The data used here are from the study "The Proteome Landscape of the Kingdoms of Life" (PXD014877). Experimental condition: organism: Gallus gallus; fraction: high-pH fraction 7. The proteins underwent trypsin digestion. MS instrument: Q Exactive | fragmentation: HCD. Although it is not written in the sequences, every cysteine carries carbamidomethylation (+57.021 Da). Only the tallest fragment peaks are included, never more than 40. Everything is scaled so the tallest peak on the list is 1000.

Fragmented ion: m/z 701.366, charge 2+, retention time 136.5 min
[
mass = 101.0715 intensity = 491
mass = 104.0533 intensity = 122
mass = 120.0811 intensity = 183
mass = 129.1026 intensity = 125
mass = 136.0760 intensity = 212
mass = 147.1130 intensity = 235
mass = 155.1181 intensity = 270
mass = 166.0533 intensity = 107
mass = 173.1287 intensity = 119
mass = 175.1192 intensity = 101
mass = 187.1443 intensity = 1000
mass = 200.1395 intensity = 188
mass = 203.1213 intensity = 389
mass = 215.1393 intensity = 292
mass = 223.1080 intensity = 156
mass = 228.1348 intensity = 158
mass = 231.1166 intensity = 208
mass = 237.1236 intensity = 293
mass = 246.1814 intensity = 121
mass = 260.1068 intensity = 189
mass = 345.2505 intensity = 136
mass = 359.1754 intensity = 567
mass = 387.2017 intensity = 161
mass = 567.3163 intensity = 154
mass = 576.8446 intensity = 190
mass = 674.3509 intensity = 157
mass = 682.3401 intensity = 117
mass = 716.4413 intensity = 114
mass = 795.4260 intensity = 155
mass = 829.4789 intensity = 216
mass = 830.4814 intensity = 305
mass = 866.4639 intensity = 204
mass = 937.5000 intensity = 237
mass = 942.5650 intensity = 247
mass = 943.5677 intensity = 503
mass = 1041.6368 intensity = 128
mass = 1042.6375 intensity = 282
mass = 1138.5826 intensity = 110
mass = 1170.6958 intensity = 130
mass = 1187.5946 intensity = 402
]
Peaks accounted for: y1-H2O (129.1026), immonium Y (136.0760), y1 (147.1130), a2 (187.1443), b2 (215.1393), y5 (567.3163), y6 (682.3401), y7 (795.4260), y8 (866.4639), y9 (937.5000), y11 (1187.5946)
Rank 1: TISYAALDGYLSK, almost certain
Formula: C64H100N14O21
Theoretical neutral mass: 1400.7187 Da
Matched intensity: 33%
Backbone bonds with an ion: 7 of 12
Source protein: YKT6 v-SNARE homolog (S. cerevisiae) (YKT6, A0A1D5PH43)
Location: 117-129
Organism: Gallus gallus
Neutral mass: 1400.717 Da
Residues the ladder does not order: T1-I2, S3-Y4, G9-S12